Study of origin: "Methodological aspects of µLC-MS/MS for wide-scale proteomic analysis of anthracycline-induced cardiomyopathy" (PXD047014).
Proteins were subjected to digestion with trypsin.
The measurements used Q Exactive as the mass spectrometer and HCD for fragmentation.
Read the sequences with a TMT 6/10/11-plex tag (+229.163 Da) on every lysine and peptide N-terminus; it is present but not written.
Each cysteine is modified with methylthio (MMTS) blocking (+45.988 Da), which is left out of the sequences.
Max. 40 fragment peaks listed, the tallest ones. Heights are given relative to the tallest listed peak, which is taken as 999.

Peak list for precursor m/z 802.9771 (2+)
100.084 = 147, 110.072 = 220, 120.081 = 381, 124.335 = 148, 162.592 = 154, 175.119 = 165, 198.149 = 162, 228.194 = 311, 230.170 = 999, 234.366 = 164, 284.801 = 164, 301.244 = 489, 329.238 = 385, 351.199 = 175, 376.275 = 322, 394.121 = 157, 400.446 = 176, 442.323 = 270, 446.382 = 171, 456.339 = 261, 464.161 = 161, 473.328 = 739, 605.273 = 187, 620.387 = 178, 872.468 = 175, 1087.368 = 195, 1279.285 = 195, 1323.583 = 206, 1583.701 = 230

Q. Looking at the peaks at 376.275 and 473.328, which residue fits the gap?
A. Here the gap is 97.053, a match for proline (P) with its residue mass of 97.053.

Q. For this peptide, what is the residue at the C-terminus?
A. K, that is, lysine.

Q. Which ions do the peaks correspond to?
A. 230.17 -> tag ion | 473.33 -> y2 | 301.24 -> a1 | 329.24 -> b1 | 120.08 -> imm F | 376.28 -> y1 | 442.32 -> b2 | 872.47 -> b5

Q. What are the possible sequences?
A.
1. VIWEDIFPK (prob. 99%)

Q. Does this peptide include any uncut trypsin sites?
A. It has none.